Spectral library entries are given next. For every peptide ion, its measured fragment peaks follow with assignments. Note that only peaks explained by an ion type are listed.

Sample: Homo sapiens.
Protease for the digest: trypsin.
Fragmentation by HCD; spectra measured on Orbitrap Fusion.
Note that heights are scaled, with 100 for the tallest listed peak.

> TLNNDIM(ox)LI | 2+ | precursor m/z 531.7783
mz:187.144 ab:100 <a2>
mz:558.252 ab:61 <b5>
mz:245.186 ab:46 <y2>
mz:671.336 ab:45 <b6>
mz:132.102 ab:36 <y1>
mz:344.121 ab:28 <NND internal>
mz:261.126 ab:27 <IM(ox) internal>
mz:215.138 ab:21 <b2>
mz:818.368 ab:20 <b7>
mz:233.131 ab:19 <IM(ox)-CO internal>
mz:653.325 ab:18 <b6-H2O>
mz:457.204 ab:18 <LNND internal>
mz:654.310 ab:17 <b6-NH3>
mz:801.344 ab:16 <b7-NH3>
mz:784.421 ab:16 <y7-CH4SO>
mz:540.240 ab:16 <b5-H2O>
mz:229.092 ab:14 <NN internal>
mz:800.359 ab:14 <b7-H2O>
mz:541.223 ab:13 <b5-NH3>
mz:392.220 ab:8 <y3>
mz:374.210 ab:6 <y3-H2O>
mz:343.160 ab:5 <NDI internal>
mz:443.225 ab:4 <b4>
Conf.: confident, 99%